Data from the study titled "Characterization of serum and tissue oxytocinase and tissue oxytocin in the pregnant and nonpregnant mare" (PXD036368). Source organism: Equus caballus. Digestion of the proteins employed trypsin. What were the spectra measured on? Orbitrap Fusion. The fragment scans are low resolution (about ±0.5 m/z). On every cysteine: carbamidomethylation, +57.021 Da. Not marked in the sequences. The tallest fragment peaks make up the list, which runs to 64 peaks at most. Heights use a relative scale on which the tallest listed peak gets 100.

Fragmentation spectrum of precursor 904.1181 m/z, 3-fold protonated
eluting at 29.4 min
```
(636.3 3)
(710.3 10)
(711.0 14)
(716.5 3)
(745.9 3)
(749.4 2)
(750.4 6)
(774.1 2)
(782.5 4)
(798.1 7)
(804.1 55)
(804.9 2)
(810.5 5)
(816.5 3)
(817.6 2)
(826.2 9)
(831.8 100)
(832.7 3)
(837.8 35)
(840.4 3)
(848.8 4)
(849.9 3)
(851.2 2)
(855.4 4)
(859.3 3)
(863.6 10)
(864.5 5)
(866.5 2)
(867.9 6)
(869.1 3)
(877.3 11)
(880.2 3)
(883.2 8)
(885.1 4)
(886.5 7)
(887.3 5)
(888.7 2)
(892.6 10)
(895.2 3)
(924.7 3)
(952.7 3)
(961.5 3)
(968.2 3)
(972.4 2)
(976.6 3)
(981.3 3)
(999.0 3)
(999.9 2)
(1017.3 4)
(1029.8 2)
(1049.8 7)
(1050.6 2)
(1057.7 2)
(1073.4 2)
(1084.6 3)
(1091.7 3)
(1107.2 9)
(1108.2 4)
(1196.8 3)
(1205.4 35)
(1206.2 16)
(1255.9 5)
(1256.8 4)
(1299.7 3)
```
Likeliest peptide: ISTPVDTNNRDM(+15.99)M(+15.99)LNIINSSITTK - 99%
Chemical formula: C111H192N32O42S2; Calculated monoisotopic mass: 2709.3313 Da; Mass error: +0.4 ppm; Matched intensity: 33%; Observed mass: 2709.332 Da; Stretches of unproven order: I1-S2, P4-V5, D6-N15, S19-K24
Peak labels: 636.3 [y6], 750.4 [y7], 804.1 [y21+++], 837.8 [y22+++], 863.6 [y8], 864.5 [y8 isotope], 976.6 [y9], 1107.2 [y19++], 1205.4 [y21++]